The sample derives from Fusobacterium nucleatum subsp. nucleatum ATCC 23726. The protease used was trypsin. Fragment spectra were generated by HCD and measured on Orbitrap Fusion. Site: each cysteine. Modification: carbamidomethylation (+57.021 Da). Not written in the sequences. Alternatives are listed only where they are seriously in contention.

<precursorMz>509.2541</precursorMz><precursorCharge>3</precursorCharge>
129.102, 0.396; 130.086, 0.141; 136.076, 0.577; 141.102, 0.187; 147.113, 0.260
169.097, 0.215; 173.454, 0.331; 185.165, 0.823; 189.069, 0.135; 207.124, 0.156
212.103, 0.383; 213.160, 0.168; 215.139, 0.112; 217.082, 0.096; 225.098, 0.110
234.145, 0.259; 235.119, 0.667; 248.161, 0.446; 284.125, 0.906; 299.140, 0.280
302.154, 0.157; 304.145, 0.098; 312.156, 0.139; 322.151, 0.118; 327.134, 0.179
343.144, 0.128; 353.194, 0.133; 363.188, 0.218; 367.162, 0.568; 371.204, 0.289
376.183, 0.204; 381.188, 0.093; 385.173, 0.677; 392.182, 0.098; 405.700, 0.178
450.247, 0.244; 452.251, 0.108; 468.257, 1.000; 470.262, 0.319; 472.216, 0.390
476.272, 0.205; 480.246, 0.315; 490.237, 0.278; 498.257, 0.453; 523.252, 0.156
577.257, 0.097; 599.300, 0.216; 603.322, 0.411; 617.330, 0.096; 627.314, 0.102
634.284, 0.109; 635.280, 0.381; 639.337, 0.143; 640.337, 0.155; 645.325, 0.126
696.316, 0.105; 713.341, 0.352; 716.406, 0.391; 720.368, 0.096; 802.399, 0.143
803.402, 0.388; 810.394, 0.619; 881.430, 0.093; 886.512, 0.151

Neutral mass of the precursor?
1524.740 Da, obtained as 3 × (m/z − 1.00728).

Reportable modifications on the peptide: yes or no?
No modifications to list.

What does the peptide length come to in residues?
Length: 14 residues.

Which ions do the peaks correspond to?
m/z 129.102: y1-H2O+
m/z 130.086: y1-NH3+
m/z 141.102: a2+
m/z 147.113: y1+
m/z 169.097: b2+
m/z 207.124: internal PH-CO
m/z 212.103: internal PN
m/z 215.139: internal TI
m/z 217.082: internal DT
m/z 225.098: internal HS
m/z 234.145: y2+
m/z 235.119: internal PH
m/z 284.125: b3+
m/z 322.151: internal PHS
m/z 343.144: internal PNM
m/z 353.194: y3-H2O+
m/z 367.162: b4-H2O+
m/z 371.204: y3+
m/z 385.173: b4+
m/z 405.700: y7++
m/z 450.247: y4-H2O+
m/z 468.257: y4+
m/z 470.262: a5+
m/z 480.246: b5-H2O+
m/z 498.257: b5+
m/z 577.257: internal PNMPH
m/z 599.300: y5+
m/z 617.330: a6+
m/z 627.314: b6-H2O+
m/z 645.325: b6+
m/z 696.316: y6-NH3+
m/z 713.341: y6+
m/z 810.394: y7+
m/z 881.430: y8+

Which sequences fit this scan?
1. PADTIFAPNMPHSK (prob. 99%)

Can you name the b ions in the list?
b2, b3, b4, b5 and b6.

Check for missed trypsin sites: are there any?
Count: 0.

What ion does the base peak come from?
The ion y4+ gives the peak at m/z 468.257; it corresponds to the last 4 residues (PHSK), charge 1+.